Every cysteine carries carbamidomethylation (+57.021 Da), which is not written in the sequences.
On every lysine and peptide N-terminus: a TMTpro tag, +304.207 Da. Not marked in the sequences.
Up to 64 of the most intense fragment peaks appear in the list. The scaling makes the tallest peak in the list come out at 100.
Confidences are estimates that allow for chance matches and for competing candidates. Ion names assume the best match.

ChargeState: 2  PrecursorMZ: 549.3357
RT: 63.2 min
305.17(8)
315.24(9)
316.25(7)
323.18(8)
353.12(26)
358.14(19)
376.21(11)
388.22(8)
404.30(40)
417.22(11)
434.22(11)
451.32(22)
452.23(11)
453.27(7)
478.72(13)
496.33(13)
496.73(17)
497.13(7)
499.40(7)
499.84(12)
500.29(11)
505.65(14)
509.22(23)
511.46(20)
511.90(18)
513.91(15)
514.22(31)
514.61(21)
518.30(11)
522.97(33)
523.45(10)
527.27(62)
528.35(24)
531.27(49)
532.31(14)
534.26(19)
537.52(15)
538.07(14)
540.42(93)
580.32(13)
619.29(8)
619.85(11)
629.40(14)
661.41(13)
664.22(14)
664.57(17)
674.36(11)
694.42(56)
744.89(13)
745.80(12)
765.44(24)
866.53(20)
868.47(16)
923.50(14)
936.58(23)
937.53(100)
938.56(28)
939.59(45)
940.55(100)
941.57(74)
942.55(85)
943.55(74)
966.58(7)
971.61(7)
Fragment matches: y4 (434.22) | y6 +FL (694.42) | b1 +V (404.30) | b3 +FL (664.57) | b4 +T (765.44) | b5 +T (866.53) | b6 +G (923.50) | y4-NH3 (417.22) | a1 (376.21) | a2 (523.45) | prec-H2O 2+ (540.42)
First choice: VFLTTGR
Confidence: fairly confident
Modified residues: only the fixed ones; Theoretical neutral mass: 1096.6565 Da; Error: +0.3 ppm; Explained intensity: 20%; Cleavages seen: 5 of 6; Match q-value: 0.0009; Residues the ladder does not order: F2-L3

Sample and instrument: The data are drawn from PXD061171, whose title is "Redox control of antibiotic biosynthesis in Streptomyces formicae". The sample was taken from Streptomyces formicae. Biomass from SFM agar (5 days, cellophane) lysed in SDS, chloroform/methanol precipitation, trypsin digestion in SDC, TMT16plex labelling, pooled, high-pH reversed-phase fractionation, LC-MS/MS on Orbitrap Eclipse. Sample details: material: whole-cell biomass; medium: SFM agar; time: 5 days growth. Peptides were produced with trypsin as the protease. Setup: Orbitrap Eclipse, CID. Expect fragment mass errors of up to 0.5 m/z.